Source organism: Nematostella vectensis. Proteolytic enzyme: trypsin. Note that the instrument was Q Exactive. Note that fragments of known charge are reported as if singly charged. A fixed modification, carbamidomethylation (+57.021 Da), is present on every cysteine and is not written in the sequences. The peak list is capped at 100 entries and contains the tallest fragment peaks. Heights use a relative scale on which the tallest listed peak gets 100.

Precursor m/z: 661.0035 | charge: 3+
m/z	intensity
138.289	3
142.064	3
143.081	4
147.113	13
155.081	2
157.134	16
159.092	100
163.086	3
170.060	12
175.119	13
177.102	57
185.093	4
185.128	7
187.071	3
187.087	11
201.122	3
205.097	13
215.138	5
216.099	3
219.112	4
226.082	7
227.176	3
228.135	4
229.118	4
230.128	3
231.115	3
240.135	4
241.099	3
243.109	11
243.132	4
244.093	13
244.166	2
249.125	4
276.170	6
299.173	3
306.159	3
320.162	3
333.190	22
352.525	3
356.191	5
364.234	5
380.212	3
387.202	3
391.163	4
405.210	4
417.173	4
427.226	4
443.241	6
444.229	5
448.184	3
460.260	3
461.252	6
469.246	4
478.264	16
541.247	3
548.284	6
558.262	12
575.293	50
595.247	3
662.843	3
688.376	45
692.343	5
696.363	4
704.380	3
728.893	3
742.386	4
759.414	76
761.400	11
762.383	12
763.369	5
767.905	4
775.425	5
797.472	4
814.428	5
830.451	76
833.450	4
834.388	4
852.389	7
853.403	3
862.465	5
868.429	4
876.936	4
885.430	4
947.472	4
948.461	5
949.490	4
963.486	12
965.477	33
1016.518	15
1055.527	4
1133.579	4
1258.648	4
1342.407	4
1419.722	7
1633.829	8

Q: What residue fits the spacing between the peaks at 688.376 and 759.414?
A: Gap of 71.038 observed, consistent with residue mass 71.037 for alanine (A).

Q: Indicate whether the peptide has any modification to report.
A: No, there is none to report.

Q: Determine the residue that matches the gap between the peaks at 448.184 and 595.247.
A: The two peaks differ by 147.063; this matches phenylalanine (F), residue mass 147.068.

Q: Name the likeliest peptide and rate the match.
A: GFNEFKELWAALNQWK (prob. 99%)

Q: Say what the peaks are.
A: y1 at 147.113; y2 at 333.190; y3 at 461.252; y4 at 575.293; y5 at 688.376; y6 at 759.414; y6^2 at 380.212; y7 at 830.451; y8 at 1016.518; y10 at 1258.648; b2 at 205.097; b4 at 448.184; b5 at 595.247; b7 at 852.389; b8 at 965.477; y3-H2O at 443.241; y3-NH3 at 444.229; y4-NH3 at 558.262; y6-NH3 at 742.386; b2-H2O at 187.087; b7-H2O at 834.388; b8-H2O at 947.472; b8-NH3 at 948.461; a2 at 177.102; int. AA at 143.081; int. AL-CO at 157.134; int. AL at 185.128; int. EL-CO at 215.138; int. NE-CO at 216.099; int. NE-H2O at 226.082; int. LN at 228.135; int. NQ at 243.109; int. EL at 243.132; int. NE at 244.093; int. FK at 276.170; int. ALN at 299.173; int. LNQ at 356.191; int. EFK-H2O at 387.202; int. FNE at 391.163; int. EFK at 405.210; imm W at 159.092

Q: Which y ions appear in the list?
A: y1, y2, y3, y4, y5, y6, y7, y8 and y10.